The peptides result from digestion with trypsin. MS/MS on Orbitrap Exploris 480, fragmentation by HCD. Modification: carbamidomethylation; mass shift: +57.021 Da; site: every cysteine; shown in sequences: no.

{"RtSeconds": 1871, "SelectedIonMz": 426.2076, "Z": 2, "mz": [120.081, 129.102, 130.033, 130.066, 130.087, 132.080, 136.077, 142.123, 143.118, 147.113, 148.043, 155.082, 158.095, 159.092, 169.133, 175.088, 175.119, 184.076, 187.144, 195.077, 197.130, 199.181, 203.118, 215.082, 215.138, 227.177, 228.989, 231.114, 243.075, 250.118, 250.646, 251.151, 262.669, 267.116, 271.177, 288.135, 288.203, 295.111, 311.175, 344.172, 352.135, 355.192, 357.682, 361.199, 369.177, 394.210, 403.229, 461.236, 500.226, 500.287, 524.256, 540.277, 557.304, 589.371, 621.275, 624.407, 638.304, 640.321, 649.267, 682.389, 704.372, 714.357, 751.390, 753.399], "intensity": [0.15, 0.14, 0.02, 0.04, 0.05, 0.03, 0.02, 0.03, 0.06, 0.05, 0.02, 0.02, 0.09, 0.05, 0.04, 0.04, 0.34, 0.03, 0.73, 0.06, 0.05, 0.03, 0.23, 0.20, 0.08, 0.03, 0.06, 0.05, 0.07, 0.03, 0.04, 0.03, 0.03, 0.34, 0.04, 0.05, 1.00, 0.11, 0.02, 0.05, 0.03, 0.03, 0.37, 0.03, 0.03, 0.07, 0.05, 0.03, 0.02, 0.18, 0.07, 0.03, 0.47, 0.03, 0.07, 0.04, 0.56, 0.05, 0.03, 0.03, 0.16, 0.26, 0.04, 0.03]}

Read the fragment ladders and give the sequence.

The precursor appears at m/z 426.2076 with charge 2+; its neutral mass is 850.401 Da.

The y series is read from the C-terminus and starts from water plus a proton (19.018):
y1 175.119: +156.101 = R
y2 288.203: +113.084 = L/I
y3 403.229: +115.026 = D
y4 500.287: +97.058 = P
y5 557.304: +57.017 = G
y6 704.372: +147.068 = F
The gap from the last y ion to the whole peptide (MH+) is 147.04, which corresponds to M(+15.99)

From a start of one proton (1.007), the b ions read from the N-terminal end:
b2 295.111: +294.104 = possibly F + M(+15.99), or M + Y (order not shown)
b3 352.135: +57.024 = G

The peptide matched here is M(ox)FGPDIR; its mass is calculated as 850.401 Da. These steps cannot tell L from I.

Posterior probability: 0.99
Peak identities: imm(F) (120.081); int. GP (155.082); y1-NH3 (158.095); y1 (175.119); b2-CH4SO (231.114); y4(2+) (250.646); a2 (267.116); y2-NH3 (271.177); b3-CH4SO (288.135); y2 (288.203); b2 (295.111); y6-NH3(2+) (344.172); b3 (352.135); p-CH4SO(2+) (394.210); y3 (403.229); y4 (500.287); y5-NH3 (540.277); y5 (557.304); y6 (704.372)